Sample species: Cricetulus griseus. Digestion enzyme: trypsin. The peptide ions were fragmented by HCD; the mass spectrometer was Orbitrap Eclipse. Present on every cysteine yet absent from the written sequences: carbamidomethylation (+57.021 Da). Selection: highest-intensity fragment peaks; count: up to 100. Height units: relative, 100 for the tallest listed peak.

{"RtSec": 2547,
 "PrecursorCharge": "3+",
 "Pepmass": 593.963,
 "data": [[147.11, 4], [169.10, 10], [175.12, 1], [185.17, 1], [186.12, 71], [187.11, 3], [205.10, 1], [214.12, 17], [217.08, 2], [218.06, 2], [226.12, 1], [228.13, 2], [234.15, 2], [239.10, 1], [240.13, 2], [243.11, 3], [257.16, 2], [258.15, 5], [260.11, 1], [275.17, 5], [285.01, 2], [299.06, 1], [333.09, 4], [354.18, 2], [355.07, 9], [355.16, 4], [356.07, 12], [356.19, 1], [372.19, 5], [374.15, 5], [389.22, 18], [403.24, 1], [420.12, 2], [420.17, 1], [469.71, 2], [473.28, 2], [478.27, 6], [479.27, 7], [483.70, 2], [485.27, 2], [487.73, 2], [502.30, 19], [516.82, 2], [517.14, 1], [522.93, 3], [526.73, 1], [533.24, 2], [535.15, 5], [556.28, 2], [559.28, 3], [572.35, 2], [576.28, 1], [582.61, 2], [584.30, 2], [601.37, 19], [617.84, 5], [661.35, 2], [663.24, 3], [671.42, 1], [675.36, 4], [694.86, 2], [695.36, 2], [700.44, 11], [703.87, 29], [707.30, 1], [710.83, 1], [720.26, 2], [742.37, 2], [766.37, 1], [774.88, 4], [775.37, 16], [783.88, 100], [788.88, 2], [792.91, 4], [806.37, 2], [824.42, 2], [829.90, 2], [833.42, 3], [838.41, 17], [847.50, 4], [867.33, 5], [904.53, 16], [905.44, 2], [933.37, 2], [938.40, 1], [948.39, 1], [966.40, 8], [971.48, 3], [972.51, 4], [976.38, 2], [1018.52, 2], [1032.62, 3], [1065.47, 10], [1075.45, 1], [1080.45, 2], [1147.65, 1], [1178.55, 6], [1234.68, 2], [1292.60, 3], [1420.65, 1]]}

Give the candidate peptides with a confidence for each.
1. NVCGDSDKGFVVINQK (very high)

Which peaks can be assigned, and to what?
783.88 is y14^2+, 186.12 is a2, 703.87 is y13^2+, 601.37 is y5, 502.30 is y4, 389.22 is y3, 214.12 is b2, 904.53 is y8, 775.37 is y14-17^2+, 700.44 is y6, 617.84 is y11^2+, 372.19 is y3-17, 258.15 is y2-17, 275.17 is y2, 374.15 is b3, 333.09 is internal-CGD, 774.88 is y14-18^2+, 675.36 is y12^2+, 847.50 is y7, 147.11 is y1, 833.42 is y15^2+, 1032.62 is y9, 243.11 is internal-NQ, 522.93 is y14^3+, 257.16 is y2-18, 1080.45 is b10, 485.27 is y4-17, 516.82 is y9^2+, 824.42 is y15-18^2+, 695.36 is y13-17^2+, 1234.68 is y11, 228.13 is internal-IN, 218.06 is internal-CG, 933.37 is b9, 694.86 is y13-18^2+, 420.12 is internal-CGDS, 260.11 is internal-VC, 356.19 is internal-INQ, 403.24 is internal-GFVV, 1147.65 is y10, 205.10 is internal-GF